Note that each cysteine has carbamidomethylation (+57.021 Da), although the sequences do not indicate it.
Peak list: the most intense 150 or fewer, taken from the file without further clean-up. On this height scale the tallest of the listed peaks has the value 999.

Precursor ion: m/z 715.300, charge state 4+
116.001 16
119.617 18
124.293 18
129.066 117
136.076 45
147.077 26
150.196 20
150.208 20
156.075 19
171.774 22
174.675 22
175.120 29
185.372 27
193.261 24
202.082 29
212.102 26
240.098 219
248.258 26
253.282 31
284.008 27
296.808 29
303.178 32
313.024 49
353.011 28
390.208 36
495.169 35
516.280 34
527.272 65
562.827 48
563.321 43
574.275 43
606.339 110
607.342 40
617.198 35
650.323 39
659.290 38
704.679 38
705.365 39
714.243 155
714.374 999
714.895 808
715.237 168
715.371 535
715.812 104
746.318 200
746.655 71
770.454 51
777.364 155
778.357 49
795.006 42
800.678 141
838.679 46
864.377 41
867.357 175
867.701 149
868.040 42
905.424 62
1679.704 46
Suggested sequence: EQSNYDQQHDSYSQNQQSYHSQR isolated at M+1
Est. probability: 0.70
Other contenders: EQSN[+0.9840]YDQQHDSYSQNQQSYHSQR (prob. 0.10); EQSNYDQQ[+0.9840]HDSYSQNQQSYHSQR (prob. 0.05); EQSNYDQ[+0.9840]QHDSYSQNQQSYHSQR (prob. 0.05)
Protein's organism: Homo sapiens
Fragment ions (first sequence): imm Y 136.076; y1 175.120; b2-H2O 240.098; y2 303.178; y3 390.208; y4 527.272; y9(2+) 574.275; y6 777.364; y14(2+) 864.377; y21(3+) 867.357; y7 905.424

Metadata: Organism: Homo sapiens. The peptide ions were fragmented by HCD.